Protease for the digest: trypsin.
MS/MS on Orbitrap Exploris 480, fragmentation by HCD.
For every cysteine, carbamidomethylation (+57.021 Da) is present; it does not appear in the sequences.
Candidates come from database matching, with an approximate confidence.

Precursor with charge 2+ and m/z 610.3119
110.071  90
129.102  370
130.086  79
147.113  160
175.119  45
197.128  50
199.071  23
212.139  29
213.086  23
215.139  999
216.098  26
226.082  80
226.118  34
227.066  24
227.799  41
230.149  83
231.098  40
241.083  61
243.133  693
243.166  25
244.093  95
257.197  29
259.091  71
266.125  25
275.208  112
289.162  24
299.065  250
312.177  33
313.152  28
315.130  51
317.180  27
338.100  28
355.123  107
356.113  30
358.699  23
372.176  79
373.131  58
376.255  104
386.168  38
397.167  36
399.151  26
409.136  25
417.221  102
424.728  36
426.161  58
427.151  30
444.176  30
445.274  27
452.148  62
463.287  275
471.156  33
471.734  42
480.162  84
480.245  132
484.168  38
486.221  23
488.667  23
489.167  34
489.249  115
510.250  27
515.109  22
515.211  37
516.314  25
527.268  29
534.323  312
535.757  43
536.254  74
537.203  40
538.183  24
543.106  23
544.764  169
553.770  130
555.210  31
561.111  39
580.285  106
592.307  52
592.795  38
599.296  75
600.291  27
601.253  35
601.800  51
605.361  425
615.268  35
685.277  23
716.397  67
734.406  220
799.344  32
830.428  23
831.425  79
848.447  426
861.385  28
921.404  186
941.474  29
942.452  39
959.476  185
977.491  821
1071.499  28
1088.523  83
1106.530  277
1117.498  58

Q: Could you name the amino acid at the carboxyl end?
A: Lysine, symbol K.

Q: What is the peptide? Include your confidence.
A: LEENEAASTKK, firm, 99%

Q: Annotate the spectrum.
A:
147.113,y1
275.208,y2
376.255,y3
463.287,y4
534.323,y5
605.361,y6
734.406,y7
848.447,y8
424.728,y8^2+
977.491,y9
489.249,y9^2+
1106.530,y10
553.770,y10^2+
243.133,b2
372.176,b3
486.221,b4
615.268,b5
129.102,y1-H2O
130.086,y1-NH3
257.197,y2-H2O
445.274,y4-H2O
516.314,y5-H2O
716.397,y7-H2O
358.699,y7-H2O^2+
830.428,y8-H2O
831.425,y8-NH3
959.476,y9-H2O
480.245,y9-H2O^2+
1088.523,y10-H2O
544.764,y10-H2O^2+
215.139,a2
601.800,parent-NH3^2+
212.139,internal TK-H2O
216.098,internal EN-CO
226.082,internal EN-H2O
230.149,internal TK
231.098,internal EE-CO
241.083,internal EE-H2O
244.093,internal EN
259.091,internal EE
315.130,internal NEA
317.180,internal STK
386.168,internal NEAA